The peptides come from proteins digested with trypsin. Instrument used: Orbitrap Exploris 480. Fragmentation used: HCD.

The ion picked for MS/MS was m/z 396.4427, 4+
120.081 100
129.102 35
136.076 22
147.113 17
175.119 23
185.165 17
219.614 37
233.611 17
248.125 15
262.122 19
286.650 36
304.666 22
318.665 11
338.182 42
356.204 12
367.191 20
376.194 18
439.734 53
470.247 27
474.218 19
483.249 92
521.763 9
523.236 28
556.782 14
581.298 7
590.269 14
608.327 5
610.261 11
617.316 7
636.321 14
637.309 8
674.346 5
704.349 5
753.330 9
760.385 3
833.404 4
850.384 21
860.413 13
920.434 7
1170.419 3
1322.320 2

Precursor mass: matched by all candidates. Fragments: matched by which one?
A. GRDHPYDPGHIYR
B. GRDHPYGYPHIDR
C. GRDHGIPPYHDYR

Option C: GRDHGIPPYHDYR.

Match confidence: confident
Interpreted peaks:
338.182	y2
523.236	b5
175.119	y1
136.076	imm Y
850.384	y6
367.191	b7(2+)
262.122	b5(2+)
474.218	y7(2+)
233.611	b4(2+)
636.321	b6
590.269	y4
318.665	b6(2+)
610.261	int PPYHD
521.763	y8-H2O(2+)
753.330	y5
608.327	a6